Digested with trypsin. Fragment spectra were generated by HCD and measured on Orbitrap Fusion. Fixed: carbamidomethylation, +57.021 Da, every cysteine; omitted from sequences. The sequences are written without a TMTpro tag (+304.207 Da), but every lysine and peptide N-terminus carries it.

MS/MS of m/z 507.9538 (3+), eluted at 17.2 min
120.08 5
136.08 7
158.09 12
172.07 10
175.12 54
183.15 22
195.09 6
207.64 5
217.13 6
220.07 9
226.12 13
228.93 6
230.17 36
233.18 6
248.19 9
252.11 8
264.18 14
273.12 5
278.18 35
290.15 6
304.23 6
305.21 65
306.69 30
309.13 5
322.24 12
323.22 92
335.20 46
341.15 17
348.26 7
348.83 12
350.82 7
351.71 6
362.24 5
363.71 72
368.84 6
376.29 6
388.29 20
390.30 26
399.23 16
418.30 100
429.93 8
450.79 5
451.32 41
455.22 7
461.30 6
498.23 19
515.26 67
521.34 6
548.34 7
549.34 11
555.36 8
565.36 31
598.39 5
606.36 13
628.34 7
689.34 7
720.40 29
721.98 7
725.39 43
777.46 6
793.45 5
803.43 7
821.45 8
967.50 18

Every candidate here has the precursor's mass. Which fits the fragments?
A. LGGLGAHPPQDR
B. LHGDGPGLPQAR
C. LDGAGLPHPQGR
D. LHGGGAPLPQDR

Best fit: D
Matched b and y fragment ions: 4 for A, 6 for B, 2 for C and 13 for D.

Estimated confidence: 99%
Fragment matches: 175.12 (y1), 290.15 (y2), 515.26 (y4), 628.34 (y5), 725.39 (y6), 967.50 (y10), 418.30 (b1), 555.36 (b2), 278.18 (b2++), 306.69 (b3++), 335.20 (b4++), 363.71 (b5++), 399.23 (b6++), 158.09 (y1-NH3), 273.12 (y2-NH3), 498.23 (y4-NH3), 390.30 (a1), 172.07 (GGG internal), 195.09 (HG internal), 226.12 (PQ internal), 252.11 (HGG internal), 309.13 (HGGG internal), 341.15 (PQD internal), 305.21 (tag ion)